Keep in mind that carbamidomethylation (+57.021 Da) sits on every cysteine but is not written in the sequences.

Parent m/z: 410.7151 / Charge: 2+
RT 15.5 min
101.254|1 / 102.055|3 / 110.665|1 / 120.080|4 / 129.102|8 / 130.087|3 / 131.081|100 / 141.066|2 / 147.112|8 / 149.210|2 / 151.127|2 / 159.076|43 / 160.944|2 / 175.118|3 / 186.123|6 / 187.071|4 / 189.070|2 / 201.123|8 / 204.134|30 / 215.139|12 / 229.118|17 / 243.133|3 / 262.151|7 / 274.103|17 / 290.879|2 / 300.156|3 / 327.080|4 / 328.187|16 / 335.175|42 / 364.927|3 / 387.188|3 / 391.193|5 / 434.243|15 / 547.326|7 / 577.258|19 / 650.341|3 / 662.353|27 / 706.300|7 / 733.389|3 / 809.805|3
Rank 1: SADLVMGK, 0.99
Modifications: none
Elemental formula: C34H61N9O12S
Calculated monoisotopic mass: 819.4160 Da
Error: -0.5 ppm
Matched intensity: 81%
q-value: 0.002
Order not shown by the fragments: none
Fragment assignments: 131.081 a2; 159.076 b2; 335.175 y3; 204.134 y2; 662.353 y6; 229.118 internal DL; 274.103 b3; 328.187 internal DLV; 434.243 y4; 147.112 y1; 201.123 internal DL-CO; 129.102 y1-H2O; 547.326 y5; 186.123 y2-H2O; 187.071 internal AD; 300.156 internal ADL; 733.389 y7; 387.188 b4; 130.087 y1-NH3; 189.070 internal MG; 141.066 b2-H2O

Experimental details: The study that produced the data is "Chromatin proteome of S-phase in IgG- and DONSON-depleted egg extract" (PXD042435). The sample analysed here came from Xenopus laevis. The sample: material: egg extract replicating chromatin; fraction: band 07. The protease here was trypsin. The spectra were recorded on Orbitrap Fusion Lumos.